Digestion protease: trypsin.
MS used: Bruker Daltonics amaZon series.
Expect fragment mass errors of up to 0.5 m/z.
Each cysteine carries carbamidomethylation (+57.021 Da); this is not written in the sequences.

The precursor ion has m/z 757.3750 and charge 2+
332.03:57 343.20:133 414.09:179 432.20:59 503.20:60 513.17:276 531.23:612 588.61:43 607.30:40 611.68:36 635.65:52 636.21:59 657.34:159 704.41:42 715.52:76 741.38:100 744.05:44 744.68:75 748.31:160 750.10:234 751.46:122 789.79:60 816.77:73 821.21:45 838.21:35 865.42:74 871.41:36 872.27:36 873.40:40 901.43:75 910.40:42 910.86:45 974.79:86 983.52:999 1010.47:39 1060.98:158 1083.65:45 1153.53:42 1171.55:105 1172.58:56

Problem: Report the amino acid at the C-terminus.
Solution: Lysine, written K.

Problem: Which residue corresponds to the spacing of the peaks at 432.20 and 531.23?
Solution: The spacing of 99.03 matches valine (V), whose residue mass is 99.07.

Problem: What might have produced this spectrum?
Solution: SLCAVPEDEGLPVK, probability 0.99

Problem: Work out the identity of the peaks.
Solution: 983.52: y9 | 531.23: b5 | 513.17: b5-H2O | 414.09: b4-H2O | 748.31: prec-H2O++ | 657.34: y12++ | 343.20: y3 | 1171.55: b11 | 503.20: a5 | 432.20: b4 | 1172.58: b11 isotope | 872.27: b8

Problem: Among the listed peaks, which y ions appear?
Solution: y3, y9 and y12.

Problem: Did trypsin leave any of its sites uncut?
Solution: Zero missed sites.

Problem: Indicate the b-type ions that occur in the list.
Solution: b4, b5, b8 and b11.

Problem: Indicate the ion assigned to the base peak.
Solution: The signal at m/z 983.52 is annotated y9: the last 9 residues (PEDEGLPVK), charge 1+.